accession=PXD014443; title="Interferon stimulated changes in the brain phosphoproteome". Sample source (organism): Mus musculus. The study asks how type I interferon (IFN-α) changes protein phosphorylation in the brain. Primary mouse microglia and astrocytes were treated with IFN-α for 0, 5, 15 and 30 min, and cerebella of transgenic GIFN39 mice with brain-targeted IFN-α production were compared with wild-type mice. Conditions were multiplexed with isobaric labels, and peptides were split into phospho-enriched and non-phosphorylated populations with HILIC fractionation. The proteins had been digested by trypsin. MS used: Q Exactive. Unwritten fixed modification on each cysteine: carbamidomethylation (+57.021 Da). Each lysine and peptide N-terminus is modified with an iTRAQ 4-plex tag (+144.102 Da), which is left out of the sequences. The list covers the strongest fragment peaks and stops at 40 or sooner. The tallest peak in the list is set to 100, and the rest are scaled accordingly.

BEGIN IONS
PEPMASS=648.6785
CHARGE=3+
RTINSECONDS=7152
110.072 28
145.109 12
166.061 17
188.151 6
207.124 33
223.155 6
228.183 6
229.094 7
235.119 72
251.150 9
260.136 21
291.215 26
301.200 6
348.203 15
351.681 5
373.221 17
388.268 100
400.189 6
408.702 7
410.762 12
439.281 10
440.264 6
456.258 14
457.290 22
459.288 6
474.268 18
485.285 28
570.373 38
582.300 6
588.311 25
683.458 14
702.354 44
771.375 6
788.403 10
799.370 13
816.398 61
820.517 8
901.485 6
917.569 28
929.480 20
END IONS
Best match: DLTNNNIPHLLS(ph)PK
Probability correct: 99%
Runners-up: -
Monoisotopic mass: 1943.0121 Da
Share of listed intensity explained: 87%
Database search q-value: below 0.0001
Observed mass: 1943.014 Da
Order not shown by the fragments: P8-H9, L10-S12
Matched peaks:
291.215	y_1
388.268	y_2
260.136	b_1
373.221	b_2
474.268	b_3
588.311	b_4
702.354	b_5
816.398	b_6
929.480	b_7
582.300	b_9^2
457.290	y_3-H3PO4
570.373	y_4-H3PO4
683.458	y_5-H3PO4
820.517	y_6-H3PO4
410.762	y_6-H3PO4^2
917.569	y_7-H3PO4
459.288	y_7-H3PO4^2
456.258	b_3-H2O
799.370	b_6-NH3
788.403	a_6
901.485	a_7
207.124	internal PH-CO
223.155	internal HL-CO
229.094	internal NN
235.119	internal PH
251.150	internal HL
348.203	internal IPH
110.072	imm. H
145.109	tag ion